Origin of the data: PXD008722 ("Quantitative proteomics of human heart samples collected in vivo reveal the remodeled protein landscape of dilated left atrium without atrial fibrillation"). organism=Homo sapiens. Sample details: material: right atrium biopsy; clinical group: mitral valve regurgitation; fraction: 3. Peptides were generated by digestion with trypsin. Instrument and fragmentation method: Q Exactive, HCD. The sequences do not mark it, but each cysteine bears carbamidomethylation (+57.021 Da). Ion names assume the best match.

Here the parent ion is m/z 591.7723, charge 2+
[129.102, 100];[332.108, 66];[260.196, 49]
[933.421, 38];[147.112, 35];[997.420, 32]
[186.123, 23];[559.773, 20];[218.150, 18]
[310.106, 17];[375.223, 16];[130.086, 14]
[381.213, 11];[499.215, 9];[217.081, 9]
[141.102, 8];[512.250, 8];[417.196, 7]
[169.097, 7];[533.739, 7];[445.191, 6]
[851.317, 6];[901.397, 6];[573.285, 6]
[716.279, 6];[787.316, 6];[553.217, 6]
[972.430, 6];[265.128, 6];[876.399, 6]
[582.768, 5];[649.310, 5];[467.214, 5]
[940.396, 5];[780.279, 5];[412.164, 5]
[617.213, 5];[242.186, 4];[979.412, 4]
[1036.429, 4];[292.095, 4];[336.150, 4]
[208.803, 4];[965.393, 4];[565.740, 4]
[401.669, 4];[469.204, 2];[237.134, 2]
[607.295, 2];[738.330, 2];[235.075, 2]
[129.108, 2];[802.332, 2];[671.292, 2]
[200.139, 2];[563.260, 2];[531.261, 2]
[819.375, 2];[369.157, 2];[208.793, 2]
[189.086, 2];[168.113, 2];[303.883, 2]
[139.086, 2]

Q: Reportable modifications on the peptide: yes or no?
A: Yes. Modification list: oxidation on M6.

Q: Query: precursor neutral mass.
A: That works out to 1181.530 Da: (m/z − 1.00728) × 2.

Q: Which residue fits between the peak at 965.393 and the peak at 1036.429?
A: The gap comes to 71.036. The residue that fits is alanine (A), residue mass 71.037.

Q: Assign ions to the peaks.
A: y1 at 147.11, y2 at 218.15, y3 at 381.21, y4 at 512.25, y5 at 649.31, y8 at 940.40, y9 at 997.42, y9++ at 499.22, y10++ at 563.26, b2 at 186.12, b7 at 671.29, b7++ at 336.15, b8 at 802.33, b8++ at 401.67, b9 at 965.39, b10 at 1036.43, y1-H2O at 129.10, y1-NH3 at 130.09, y2-H2O at 200.14, y7-CH4SO at 819.38, y8-CH4SO at 876.40, y9-CH4SO at 933.42, y9-H2O at 979.41, y9-CH4SO++ at 467.21, y10-CH4SO++ at 531.26, b2-H2O at 168.11, b2-NH3 at 169.10, b7-CH4SO at 607.30, b8-CH4SO at 738.33, b9-CH4SO at 901.40, b10-CH4SO at 972.43, precursor-CH4SO++ at 559.77, precursor-H2O++ at 582.77, internal GSM(+15.99) at 292.10

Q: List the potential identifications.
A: GKGGSM(+15.99)HMYAK, 99%

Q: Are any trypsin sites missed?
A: 1 (after K2).